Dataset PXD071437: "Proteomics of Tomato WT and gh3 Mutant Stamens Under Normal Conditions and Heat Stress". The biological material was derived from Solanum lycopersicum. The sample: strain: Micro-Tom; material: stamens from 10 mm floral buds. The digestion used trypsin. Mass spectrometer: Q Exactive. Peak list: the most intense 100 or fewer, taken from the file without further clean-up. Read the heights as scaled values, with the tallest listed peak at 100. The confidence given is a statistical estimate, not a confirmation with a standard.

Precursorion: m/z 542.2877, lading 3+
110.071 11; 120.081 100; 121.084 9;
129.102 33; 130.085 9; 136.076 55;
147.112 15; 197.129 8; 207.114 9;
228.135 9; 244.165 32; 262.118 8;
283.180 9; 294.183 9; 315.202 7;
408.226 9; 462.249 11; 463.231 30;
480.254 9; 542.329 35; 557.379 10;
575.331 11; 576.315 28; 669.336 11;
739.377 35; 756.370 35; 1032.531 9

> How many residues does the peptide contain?
13 residues.

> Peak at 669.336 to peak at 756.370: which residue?
Measured gap 87.034 versus residue mass 87.032: a match to serine (S).

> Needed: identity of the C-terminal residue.
Lysine, symbol K.

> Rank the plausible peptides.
{"QLTHLYLSFNNFK": "99%"}

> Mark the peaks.
110.071 → imm. H
120.081 → imm. F
121.084 → imm. F iso1
129.102 → y1-H2O
130.085 → y1-NH3
136.076 → imm. Y
147.112 → y1
262.118 → int. FN
294.183 → y2
315.202 → a3
408.226 → y3
462.249 → b4-H2O
463.231 → b4-NH3
480.254 → b4
575.331 → b5-H2O
576.315 → b5-NH3
669.336 → y5
739.377 → b6-NH3
756.370 → y6
1032.531 → y8

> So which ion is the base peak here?
The annotation at m/z 120.081 is imm. F, which stands for the immonium ion of phenylalanine.

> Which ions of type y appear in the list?
y1, y2, y3, y5, y6 and y8.